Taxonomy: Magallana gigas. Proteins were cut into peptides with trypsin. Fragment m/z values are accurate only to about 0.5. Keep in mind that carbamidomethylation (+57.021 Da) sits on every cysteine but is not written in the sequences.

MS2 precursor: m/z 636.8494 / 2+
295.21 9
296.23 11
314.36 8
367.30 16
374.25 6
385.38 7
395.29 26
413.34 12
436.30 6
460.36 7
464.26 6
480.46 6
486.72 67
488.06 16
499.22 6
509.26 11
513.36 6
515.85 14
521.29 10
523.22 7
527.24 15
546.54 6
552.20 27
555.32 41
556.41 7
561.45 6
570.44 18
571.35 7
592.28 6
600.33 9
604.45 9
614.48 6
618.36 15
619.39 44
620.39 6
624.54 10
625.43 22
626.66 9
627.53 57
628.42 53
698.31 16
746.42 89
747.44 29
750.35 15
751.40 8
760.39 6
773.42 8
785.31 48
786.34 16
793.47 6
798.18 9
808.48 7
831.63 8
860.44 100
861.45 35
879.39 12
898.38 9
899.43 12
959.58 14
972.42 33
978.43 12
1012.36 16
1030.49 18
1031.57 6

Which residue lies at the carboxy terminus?
Residue: lysine (K).

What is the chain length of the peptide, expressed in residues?
Length: 11 residues.

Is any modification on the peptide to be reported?
Modifications to report: none.

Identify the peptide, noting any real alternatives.
EIAVNPQFVQK 99%

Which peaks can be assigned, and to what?
296.23 b3-H2O+ | 374.25 y3+ | 395.29 b4-H2O+ | 413.34 b4+ | 480.46 y8++ | 499.22 a5+ | 509.26 b5-H2O+ | 515.85 y9++ | 521.29 y4+ | 527.24 b5+ | 627.53 prec-H2O++ | 746.42 y6+ | 747.44 y6+ 13C | 860.44 y7+ | 861.45 y7+ 13C | 899.43 b8+ | 959.58 y8+ | 1030.49 y9+ | 1031.57 y9+ 13C

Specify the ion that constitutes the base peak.
m/z 860.44 is labelled y7+, which refers to the last 7 residues (NPQFVQK), charge 1+.

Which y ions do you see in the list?
y3, y4, y6, y7, y8 and y9.

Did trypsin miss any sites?
Missed cleavages: none.

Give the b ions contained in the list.
b4, b5 and b8.